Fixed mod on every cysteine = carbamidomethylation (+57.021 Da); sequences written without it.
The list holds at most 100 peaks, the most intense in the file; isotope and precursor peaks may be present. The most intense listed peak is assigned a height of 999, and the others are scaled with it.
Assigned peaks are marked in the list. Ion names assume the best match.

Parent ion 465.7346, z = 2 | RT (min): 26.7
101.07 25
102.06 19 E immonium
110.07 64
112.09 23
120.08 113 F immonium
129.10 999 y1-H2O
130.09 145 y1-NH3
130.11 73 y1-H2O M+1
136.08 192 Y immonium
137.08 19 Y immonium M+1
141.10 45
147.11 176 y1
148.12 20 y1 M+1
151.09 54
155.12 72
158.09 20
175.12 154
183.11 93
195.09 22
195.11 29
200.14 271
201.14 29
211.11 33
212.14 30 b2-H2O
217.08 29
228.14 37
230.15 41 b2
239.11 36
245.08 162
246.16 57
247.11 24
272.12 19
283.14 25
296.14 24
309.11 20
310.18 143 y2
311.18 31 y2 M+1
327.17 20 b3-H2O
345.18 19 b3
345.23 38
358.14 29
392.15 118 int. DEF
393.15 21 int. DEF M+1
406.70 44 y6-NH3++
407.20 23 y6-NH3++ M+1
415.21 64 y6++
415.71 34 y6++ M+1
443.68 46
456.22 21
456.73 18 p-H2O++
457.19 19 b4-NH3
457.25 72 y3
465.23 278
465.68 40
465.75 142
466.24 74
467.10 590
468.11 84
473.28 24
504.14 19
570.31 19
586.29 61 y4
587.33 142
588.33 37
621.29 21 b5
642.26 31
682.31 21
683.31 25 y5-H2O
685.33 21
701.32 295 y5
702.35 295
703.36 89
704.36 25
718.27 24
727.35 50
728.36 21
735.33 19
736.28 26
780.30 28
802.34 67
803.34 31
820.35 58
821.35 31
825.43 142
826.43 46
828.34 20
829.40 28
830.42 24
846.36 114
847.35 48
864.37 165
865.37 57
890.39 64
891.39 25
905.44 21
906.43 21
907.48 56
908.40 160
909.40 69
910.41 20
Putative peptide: TKDEFYK
Match confidence: 0.99
Calculated monoisotopic mass: 929.4494 Da | Matched intensity: 37% | Source protein: Uncharacterized protein (CAALFM_C105190CA, A0A1D8PDI1) | Taxon: Candida albicans

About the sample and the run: Material from Candida albicans was analysed. Sample details: material: isolated mitochondria; extract: FASP trypsin digest. Enzymatic digestion was performed using trypsin. Spectra were acquired by HCD fragmentation; the instrument was LTQ Orbitrap Elite.